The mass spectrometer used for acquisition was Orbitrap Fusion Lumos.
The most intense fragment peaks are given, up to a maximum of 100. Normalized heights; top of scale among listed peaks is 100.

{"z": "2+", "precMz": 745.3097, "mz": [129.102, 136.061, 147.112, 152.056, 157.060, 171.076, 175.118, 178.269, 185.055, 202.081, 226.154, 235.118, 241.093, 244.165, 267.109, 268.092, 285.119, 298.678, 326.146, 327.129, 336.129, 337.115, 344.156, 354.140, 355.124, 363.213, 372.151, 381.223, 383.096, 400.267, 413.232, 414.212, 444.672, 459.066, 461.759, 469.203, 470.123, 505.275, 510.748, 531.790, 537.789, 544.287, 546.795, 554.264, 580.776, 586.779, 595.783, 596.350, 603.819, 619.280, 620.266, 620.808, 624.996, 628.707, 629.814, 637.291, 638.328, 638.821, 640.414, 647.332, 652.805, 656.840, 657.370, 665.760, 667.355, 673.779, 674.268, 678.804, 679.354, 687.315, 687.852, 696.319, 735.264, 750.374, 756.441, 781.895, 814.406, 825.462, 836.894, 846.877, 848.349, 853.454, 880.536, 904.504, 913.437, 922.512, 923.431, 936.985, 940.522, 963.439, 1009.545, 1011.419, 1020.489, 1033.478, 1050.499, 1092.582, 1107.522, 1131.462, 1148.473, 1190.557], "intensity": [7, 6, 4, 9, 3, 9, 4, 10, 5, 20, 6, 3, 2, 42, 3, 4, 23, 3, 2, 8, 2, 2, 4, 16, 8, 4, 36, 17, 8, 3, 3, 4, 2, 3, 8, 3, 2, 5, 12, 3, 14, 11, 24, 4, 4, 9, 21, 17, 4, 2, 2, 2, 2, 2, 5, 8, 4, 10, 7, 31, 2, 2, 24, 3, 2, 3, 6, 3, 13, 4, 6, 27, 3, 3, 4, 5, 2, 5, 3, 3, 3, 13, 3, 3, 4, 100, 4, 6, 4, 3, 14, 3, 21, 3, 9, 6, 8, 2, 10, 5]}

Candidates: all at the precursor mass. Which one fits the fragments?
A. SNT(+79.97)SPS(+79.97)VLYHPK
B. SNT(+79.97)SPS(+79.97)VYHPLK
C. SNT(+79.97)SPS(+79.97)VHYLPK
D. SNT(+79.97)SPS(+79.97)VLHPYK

Best fit: A
Matched b and y fragment ions: 14 for A, 11 for B, 12 for C and 12 for D.

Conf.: firm
Fragment matches: 129.102 = y1-H2O | 147.112 = y1 | 185.055 = b2-NH3 | 202.081 = b2 | 226.154 = y2-H2O | 235.118 = HP internal | 244.165 = y2 | 285.119 = b3-H3PO4 | 363.213 = y3-H2O | 372.151 = b4-H3PO4 | 381.223 = y3 | 383.096 = b3 | 413.232 = y7-H3PO4++ | 414.212 = LYH internal | 461.759 = y8-H3PO4++ | 469.203 = b5-H3PO4 | 470.123 = b4 | 505.275 = y9-H3PO4++ | 510.748 = y8++ | 544.287 = y4 | 554.264 = y9++ | 595.783 = y10-H3PO4++ | 652.805 = y11-H3PO4++ | 657.370 = y5 | 696.319 = prec-H3PO4++ | 735.264 = b7-H3PO4 | 756.441 = y6 | 825.462 = y7-H3PO4 | 848.349 = b8-H3PO4 | 922.512 = y8-H3PO4 | 923.431 = y7 | 1009.545 = y9-H3PO4 | 1011.419 = b9-H3PO4 | 1020.489 = y8 | 1107.522 = y9 | 1148.473 = b10-H3PO4 | 1190.557 = y10-H3PO4